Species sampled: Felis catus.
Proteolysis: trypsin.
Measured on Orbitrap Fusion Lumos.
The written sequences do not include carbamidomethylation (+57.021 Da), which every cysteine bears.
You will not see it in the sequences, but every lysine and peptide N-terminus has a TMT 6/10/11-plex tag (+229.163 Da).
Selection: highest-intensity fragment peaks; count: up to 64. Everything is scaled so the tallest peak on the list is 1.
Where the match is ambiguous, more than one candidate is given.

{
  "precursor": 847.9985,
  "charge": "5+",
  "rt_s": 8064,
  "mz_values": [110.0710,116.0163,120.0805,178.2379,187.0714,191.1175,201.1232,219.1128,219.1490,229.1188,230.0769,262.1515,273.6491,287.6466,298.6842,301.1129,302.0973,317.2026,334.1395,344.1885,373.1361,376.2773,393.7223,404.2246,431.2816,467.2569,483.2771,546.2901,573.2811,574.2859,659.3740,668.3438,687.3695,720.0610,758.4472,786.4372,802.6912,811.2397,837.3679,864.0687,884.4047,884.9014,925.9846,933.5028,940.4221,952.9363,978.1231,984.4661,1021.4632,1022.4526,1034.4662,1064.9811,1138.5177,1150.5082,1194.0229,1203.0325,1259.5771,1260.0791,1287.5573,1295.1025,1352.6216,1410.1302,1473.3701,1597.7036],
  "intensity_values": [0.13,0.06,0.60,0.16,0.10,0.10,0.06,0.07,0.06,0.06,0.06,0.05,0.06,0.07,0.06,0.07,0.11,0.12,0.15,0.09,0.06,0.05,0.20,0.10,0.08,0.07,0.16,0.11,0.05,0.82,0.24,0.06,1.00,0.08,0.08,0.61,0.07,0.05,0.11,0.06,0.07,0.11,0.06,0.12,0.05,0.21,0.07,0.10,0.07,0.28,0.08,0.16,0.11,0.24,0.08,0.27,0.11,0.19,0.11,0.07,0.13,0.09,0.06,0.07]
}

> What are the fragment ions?
y2 262.1515
y4 404.2246
y7 837.3679
y9 1022.4526
y10 1150.5082
y11 1287.5573
y13 1597.7036
y15^2 884.4047
y16^2 952.9363
y17^2 1021.4632
y18^2 1064.9811
y19^2 1138.5177
y20^2 1203.0325
y21^2 1259.5771
y22^2 1295.1025
b1 317.2026
b3 574.2859
b4 687.3695
b5 786.4372
b6 933.5028
y20-H2O^2 1194.0229
a3 546.2901
a4 659.3740
a5 758.4472
internal AD 187.0714
internal FA-CO 191.1175
internal DL-CO 201.1232
internal FA 219.1128
internal DL 229.1188
internal DN 230.0769
internal DNA 301.1129
internal DAD 302.0973
internal FAD 334.1395
internal ADAD 373.1361
Imm-H 110.0710
Imm-F 120.0805
y15^2 13C 884.9014
y21^2 13C 1260.0791

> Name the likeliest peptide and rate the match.
SPCIVFADADLDNAIEFSHHGLFYHQGQCCIAASR (confidence 0.99)

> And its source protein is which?
Aldehyde dehydrogenase domain-containing protein (ALDH1A1, A0ABI7Y9T4), residues 274 to 308.

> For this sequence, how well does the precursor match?
Compared with the calculated m/z (847.9996), the error amounts to -1.3 ppm.